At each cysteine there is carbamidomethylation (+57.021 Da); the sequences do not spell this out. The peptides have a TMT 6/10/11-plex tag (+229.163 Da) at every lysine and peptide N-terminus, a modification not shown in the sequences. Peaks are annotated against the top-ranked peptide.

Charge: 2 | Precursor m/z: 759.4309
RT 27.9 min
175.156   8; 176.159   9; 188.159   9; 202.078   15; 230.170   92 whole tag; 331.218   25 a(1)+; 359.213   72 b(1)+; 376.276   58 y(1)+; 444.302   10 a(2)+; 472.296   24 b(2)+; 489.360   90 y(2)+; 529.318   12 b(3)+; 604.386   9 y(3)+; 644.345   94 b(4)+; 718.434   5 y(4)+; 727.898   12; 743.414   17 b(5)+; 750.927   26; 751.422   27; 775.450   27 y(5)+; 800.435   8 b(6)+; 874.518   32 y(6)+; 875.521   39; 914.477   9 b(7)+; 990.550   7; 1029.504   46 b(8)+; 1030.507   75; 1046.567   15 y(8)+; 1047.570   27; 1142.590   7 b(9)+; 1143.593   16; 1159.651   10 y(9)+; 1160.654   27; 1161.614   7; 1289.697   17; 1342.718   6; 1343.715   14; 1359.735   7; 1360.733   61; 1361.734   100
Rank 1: ELGDVGNDIK (prob. 99%)
Modified residues: only the fixed ones | Calculated mass: 1516.8503 Da | Mass error: -2.0 ppm | Explained intensity: 57% | Backbone bonds with an ion: 9 of 9 | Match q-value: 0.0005 | Residues whose order the peaks leave open: none

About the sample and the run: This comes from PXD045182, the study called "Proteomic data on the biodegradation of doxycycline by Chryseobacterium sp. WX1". organism=Chryseobacterium sp. P567. Sample conditions: strain: WX1; material: cells; time: 24 h; medium: doxycycline degradation medium. Protease used: trypsin. Instrument and fragmentation method: Orbitrap Exploris 480, HCD.